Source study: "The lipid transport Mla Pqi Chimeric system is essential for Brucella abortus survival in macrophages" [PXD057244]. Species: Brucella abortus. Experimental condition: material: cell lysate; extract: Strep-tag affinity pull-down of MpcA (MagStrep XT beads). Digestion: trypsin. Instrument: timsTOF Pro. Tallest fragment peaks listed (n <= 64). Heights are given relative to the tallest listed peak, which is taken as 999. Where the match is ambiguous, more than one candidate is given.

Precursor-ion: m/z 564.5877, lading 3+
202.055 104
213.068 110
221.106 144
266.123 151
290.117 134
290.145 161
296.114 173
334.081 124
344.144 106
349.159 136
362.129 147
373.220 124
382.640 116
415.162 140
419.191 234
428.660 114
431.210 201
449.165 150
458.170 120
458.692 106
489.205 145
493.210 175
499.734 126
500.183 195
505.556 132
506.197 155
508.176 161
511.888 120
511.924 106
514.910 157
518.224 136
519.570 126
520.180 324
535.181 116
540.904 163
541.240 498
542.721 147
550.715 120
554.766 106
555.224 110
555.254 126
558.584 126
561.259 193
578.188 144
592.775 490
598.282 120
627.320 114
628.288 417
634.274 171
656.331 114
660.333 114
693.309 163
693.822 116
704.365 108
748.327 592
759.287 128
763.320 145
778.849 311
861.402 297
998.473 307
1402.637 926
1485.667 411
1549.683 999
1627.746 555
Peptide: AAM(ox)FAGEHINNTEDR
Chance of being right: 0.99
Modifications: oxidation on M3
Elemental formula: C69H106N22O26S
Calculated monoisotopic mass: 1690.7369 Da
Precursor error: +2.6 ppm
Explained intensity: 44%
Cleavages seen: 10 of 14
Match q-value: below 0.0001
Protein match: Glucose-6-phosphate isomerase (pgi, Q57F73)
Protein positions: 79-93
Species: Brucella abortus
Precursor neutral mass: 1690.741 Da
Order not shown by the fragments: G6-E7, N11-T12, D14-R15
Fragment matches: b3 290.117, y2 290.145, y3 419.191, y7++ 431.210, y8++ 499.734, y9-H2O++ 555.254, prec-H2O+++ 558.584, y10++ 592.775, y11++ 628.288, y5 634.274, y12-NH3++ 693.309, y6 748.327, y7 861.402, y8 998.473, y12 1402.637, y13-CH4SO 1485.667, y13 1549.683